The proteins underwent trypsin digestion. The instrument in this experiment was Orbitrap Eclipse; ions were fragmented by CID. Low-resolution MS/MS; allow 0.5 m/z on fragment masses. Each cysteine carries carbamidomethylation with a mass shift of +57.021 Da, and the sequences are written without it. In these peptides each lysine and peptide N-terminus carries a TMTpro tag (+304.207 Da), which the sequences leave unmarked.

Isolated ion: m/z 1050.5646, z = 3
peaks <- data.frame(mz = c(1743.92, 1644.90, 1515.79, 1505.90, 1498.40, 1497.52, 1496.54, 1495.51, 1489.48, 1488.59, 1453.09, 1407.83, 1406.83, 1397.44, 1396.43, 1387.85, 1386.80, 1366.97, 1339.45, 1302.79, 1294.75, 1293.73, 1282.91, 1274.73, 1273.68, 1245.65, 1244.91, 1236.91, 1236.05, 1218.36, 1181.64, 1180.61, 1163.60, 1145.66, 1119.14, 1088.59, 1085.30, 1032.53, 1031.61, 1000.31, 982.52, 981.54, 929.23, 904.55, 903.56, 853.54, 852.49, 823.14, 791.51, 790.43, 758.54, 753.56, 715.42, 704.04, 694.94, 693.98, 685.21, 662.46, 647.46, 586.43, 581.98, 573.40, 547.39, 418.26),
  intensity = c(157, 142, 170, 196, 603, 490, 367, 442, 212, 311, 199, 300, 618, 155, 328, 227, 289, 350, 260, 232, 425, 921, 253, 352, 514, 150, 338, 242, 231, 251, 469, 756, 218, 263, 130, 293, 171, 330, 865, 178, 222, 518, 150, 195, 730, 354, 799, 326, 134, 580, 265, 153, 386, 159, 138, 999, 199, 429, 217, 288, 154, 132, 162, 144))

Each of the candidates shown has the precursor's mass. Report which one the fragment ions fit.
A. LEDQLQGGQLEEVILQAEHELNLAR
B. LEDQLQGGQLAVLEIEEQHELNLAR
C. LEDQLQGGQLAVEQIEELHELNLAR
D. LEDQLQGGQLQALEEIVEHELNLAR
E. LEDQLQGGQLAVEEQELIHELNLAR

Best fit: A

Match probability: 99%
Fragment ions: 418.26 b1, 547.39 b2, 573.40 b8(2+), 586.43 y5, 647.46 y11(2+), 662.46 b3, 704.04 y12(2+), 715.42 y6, 753.56 y13(2+), 758.54 b11(2+), 790.43 b4, 791.51 b4+i, 823.14 b12(2+), 852.49 y7, 853.54 y7+i, 903.56 b5, 904.55 b5+i, 929.23 b14(2+), 981.54 y8, 982.52 y8+i, 1031.61 b6 or y18(2+), 1085.30 b17(2+), 1088.59 b7, 1145.66 b8, 1163.60 y10-NH3, 1180.61 y10, 1181.64 y10+i, 1218.36 b19(2+), 1244.91 y22(2+), 1273.68 b9, 1274.73 b9+i, 1282.91 b20(2+), 1293.73 y11, 1294.75 y11+i, 1339.45 b21(2+), 1366.97 y24(2+), 1386.80 b10, 1387.85 b10+i, 1396.43 b22(2+), 1406.83 y12, 1407.83 y12+i, 1453.09 b23(2+), 1488.59 b24(2+), 1505.90 y13, 1515.79 b11, 1644.90 b12, 1743.92 b13